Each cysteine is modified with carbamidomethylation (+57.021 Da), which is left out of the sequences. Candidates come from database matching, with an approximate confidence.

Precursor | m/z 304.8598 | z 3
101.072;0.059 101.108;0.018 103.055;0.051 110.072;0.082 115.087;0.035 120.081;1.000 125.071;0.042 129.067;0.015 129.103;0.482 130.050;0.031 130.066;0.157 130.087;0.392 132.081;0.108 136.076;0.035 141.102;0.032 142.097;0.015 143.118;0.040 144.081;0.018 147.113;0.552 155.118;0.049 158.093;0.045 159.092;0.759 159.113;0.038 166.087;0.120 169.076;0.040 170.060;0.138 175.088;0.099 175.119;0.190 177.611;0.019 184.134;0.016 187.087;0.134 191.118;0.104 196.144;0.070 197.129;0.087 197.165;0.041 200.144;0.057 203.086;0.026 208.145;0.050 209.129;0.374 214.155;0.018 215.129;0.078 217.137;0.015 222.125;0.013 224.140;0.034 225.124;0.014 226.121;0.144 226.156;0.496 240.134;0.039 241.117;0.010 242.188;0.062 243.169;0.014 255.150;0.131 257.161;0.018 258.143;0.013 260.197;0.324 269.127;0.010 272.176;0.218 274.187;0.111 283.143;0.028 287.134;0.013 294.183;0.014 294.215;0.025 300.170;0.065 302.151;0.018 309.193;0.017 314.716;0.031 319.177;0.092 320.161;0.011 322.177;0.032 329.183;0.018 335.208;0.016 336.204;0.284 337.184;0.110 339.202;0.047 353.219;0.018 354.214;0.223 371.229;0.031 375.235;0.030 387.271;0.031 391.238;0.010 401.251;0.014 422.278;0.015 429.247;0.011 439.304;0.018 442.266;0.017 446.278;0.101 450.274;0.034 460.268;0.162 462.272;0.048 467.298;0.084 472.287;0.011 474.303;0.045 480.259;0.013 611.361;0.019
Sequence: KPQLWLK, firm
PTMs: none | Chemical formula: C45H73N11O9 | Calculated mass: 911.5593 Da | Mass error: -1.9 ppm | Source protein: Fumarylacetoacetate hydrolase (NCU07506, V5INW5) | Residues: 255-261 | Taxon: Neurospora crassa | Residues whose order the peaks leave open: K1-P2
Fragment assignments: [(147.11, "y1"), (260.20, "y2"), (446.28, "y3"), (226.16, "b2"), (354.21, "b3"), (177.61, "b3^2"), (467.30, "b4"), (129.10, "y1-H2O"), (130.09, "y1-NH3"), (242.19, "y2-H2O"), (243.17, "y2-NH3"), (429.25, "y3-NH3"), (215.13, "y3-NH3^2"), (208.15, "b2-H2O"), (209.13, "b2-NH3"), (336.20, "b3-H2O"), (337.18, "b3-NH3"), (450.27, "b4-NH3"), (101.11, "a1"), (439.30, "a4"), (226.12, "int PQ"), (272.18, "int LW-CO"), (300.17, "int LW"), (339.20, "int PQL"), (101.07, "Imm-Q"), (159.09, "Imm-W")]

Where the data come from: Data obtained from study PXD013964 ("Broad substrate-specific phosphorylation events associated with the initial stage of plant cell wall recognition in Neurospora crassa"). Origin (species): Neurospora crassa. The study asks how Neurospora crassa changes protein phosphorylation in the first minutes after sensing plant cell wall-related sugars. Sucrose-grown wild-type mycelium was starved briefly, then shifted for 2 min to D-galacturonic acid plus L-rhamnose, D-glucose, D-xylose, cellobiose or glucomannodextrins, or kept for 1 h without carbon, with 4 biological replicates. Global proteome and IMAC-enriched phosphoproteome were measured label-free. Sample details: strain: FGSC 2489; genotype: wild type; medium: Vogel's salts, pre-grown on 2% sucrose; treatment: D-xylose; dose: 2 mM; time: 2 minute. Enzyme used for proteolysis: trypsin. Spectra from Q Exactive.